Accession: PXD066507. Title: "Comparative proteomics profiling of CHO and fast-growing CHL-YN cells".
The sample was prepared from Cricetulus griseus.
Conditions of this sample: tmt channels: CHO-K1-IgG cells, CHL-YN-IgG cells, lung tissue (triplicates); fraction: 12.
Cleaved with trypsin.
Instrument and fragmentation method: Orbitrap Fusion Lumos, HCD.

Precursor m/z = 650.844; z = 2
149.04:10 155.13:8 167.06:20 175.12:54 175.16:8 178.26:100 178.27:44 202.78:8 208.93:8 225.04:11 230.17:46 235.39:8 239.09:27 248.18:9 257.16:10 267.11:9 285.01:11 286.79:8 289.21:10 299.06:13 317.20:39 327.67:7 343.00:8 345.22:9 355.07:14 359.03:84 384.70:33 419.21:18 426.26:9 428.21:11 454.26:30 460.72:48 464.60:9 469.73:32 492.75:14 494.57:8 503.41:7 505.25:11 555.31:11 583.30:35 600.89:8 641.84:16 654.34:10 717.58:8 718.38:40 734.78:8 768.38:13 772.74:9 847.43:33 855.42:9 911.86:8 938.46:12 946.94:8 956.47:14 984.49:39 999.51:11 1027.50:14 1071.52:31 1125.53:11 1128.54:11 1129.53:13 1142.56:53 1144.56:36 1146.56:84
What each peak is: 175.12: y1 +R; 345.22: y3 +AV; 718.38: y7; 847.43: y8 +E; 984.49: y9 +H; 492.75: y9++; 317.20: b1 +(tmt)-S; 454.26: b2 +H; 583.30: b3 +E; 654.34: b4 +A; 768.38: b5 +N; 384.70: b5++; 855.42: b6 +S; 428.21: b6++; 956.47: b7 +T; 1027.50: b8 +A; 257.16: y2-NH3; 419.21: b6-H2O++; 938.46: b7-H2O; 469.73: b7-H2O++; 505.25: b8-H2O++; 289.21: a1; 426.26: a2; 555.31: a3; 999.51: a8; 641.84: p-H2O++; 230.17: tag ion
Interpretation: (tmt)-SHEANSTAVR
Certainty: 99%
Lower-ranked matches: none found
Mods: a TMT 6/10/11-plex tag on the N-terminus
Calculated mass: 1299.6734 Da
Share of listed intensity explained: 43%
Bonds covered: 9 of 9
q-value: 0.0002
Measured neutral mass: 1299.673 Da
Residues the ladder does not order: none